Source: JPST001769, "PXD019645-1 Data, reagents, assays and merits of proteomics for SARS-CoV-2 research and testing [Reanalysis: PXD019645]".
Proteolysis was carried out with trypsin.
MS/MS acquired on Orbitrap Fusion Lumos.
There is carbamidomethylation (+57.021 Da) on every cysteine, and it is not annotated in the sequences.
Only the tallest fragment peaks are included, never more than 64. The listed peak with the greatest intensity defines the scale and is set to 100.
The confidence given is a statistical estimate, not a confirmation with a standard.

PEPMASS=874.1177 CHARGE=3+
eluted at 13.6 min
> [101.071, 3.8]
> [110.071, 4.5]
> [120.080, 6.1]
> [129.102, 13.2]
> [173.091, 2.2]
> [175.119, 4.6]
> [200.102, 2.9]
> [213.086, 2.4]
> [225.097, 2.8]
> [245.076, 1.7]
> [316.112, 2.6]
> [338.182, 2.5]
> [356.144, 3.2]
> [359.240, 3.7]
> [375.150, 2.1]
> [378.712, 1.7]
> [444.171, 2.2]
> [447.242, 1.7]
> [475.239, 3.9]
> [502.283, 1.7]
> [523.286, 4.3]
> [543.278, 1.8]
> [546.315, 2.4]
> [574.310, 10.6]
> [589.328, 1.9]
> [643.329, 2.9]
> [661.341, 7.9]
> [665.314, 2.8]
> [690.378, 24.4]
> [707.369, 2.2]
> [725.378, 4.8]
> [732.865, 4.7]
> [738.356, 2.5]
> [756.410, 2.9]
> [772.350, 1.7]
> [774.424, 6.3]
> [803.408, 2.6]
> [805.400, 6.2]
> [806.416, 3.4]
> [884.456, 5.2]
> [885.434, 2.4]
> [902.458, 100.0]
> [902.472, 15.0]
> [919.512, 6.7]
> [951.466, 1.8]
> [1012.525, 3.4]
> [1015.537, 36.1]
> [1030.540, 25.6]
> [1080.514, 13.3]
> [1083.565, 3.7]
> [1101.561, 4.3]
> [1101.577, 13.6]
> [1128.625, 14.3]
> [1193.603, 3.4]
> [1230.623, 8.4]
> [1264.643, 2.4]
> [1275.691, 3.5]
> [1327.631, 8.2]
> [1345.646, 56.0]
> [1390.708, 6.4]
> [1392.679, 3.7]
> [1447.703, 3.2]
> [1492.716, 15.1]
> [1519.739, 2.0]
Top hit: HSLHVSLQQAEDFILPDTTEALR
Certainty: very high
Precursor mass error: +0.8 ppm
Backbone bonds with an ion: 19 of 22
Observed mass: 2619.331 Da
Peak assignments: imm. Q at 101.071, imm. H at 110.071, imm. F at 120.080, y1 at 175.119, internal-QA at 200.102, internal-PD at 213.086, b2 at 225.097, internal-ED at 245.076, internal-AED at 316.112, b3 at 338.182, y3 at 359.240, b7-H2O^2 at 378.712, internal-QAED at 444.171, a4 at 447.242, b4 at 475.239, a5 at 546.315, b5 at 574.310, y5 at 589.328, b6-H2O at 643.329, b6 at 661.341, y6 at 690.378, b13-NH3^2 at 738.356, b7-H2O at 756.410, b7 at 774.424, b14^2 at 803.408, y7 at 805.400, y8-H2O at 884.456, y8-NH3 at 885.434, y8 at 902.458, b8 at 902.472, b9-H2O at 1012.525, y9 at 1015.537, b9 at 1030.540, b10-H2O at 1083.565, b10 at 1101.577, y10 at 1128.625, b11 at 1230.623, y11 at 1275.691, b12-H2O at 1327.631, b12 at 1345.646, y12 at 1390.708, b13 at 1492.716